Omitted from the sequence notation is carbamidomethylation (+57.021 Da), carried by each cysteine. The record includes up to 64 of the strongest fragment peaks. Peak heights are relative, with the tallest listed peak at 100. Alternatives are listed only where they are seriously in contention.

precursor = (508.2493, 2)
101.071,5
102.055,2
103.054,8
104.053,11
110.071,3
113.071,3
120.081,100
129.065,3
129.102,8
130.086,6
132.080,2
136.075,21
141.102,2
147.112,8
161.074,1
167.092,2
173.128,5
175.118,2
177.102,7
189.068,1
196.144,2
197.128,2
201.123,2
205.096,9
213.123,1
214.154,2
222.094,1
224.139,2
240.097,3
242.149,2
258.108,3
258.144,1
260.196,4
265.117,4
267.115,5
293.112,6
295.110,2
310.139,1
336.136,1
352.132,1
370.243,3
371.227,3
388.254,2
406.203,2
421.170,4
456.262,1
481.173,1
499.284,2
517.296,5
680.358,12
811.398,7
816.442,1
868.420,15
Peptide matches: {"FGMYEQLK": "99%"}
Modified residues: none | Elemental formula: C47H70N10O13S | Calculated monoisotopic mass: 1014.4845 Da | Intensity explained: 86% | Backbone bonds with an ion: 7 of 7 | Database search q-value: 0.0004 | Taxon: Brugia malayi | Precursor neutral mass: 1014.484 Da
Matched peaks: 120.081 is Imm-F, 136.075 is Imm-Y, 868.420 is y7, 680.358 is y5, 104.053 is Imm-M, 205.096 is b2, 129.102 is y1-H2O, 147.112 is y1, 811.398 is y6, 177.102 is a2, 293.112 is int(YE), 130.086 is y1-NH3, 267.115 is int(MY-CO), 517.296 is y4, 101.071 is Imm-Q, 265.117 is int(YE-CO), 260.196 is y2, 421.170 is int(YEQ), 240.097 is int(EQ-H2O), 371.227 is y3-NH3, 258.108 is int(EQ), 370.243 is y3-H2O, 499.284 is y4-H2O, 388.254 is y3, 102.055 is Imm-E, 295.110 is int(MY), 242.149 is int(QL), 406.203 is y6^2, 214.154 is int(QL-CO), 336.136 is b3, 161.074 is int(GM-CO), 352.132 is int(GMY), 189.068 is int(GM), 481.173 is int(GMYE)

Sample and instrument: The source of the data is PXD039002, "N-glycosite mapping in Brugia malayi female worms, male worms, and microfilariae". Sample origin: Brugia malayi. The proteins had been digested by trypsin. MS2 spectra: HCD, acquired on Q Exactive.